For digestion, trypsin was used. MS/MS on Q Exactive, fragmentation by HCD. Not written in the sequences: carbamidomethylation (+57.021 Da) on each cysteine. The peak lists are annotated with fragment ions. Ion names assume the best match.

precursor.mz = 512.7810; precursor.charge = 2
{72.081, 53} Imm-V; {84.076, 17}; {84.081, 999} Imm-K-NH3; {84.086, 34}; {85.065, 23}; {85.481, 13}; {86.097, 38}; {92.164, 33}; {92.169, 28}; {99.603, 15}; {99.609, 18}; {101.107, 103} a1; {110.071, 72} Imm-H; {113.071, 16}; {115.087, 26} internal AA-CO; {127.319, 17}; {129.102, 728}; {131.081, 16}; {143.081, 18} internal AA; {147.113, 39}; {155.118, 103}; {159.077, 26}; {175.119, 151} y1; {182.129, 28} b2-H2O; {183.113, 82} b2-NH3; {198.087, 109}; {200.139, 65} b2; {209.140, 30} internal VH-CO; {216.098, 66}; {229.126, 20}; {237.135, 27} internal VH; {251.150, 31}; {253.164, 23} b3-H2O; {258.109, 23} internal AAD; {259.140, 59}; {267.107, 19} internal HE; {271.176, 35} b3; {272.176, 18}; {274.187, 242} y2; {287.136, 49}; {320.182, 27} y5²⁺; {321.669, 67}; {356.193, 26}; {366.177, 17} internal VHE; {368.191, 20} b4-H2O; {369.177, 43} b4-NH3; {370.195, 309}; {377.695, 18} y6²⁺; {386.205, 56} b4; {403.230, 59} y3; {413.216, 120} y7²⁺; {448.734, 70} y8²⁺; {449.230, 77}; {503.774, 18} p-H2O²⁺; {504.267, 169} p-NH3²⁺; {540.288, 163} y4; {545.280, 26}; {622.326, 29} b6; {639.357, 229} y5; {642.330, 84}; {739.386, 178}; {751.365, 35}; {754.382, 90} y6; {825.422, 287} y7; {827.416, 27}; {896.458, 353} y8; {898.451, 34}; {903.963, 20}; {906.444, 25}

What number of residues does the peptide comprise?
The peptide has 9 residues.

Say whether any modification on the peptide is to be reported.
The answer is no.

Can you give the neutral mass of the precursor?
1023.547 Da; that is (m/z − 1.00728) times 2.

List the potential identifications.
{"KAADVHEVR": "confident"}
Further peaks fit a co-eluting peptide: ASGAPPGGQQR (2+, m/z 513.26): 159.077 (b2) | 216.098 (b3) | 287.136 (b4) | 545.280 (y5) | 642.330 (y6) | 739.386 (y7)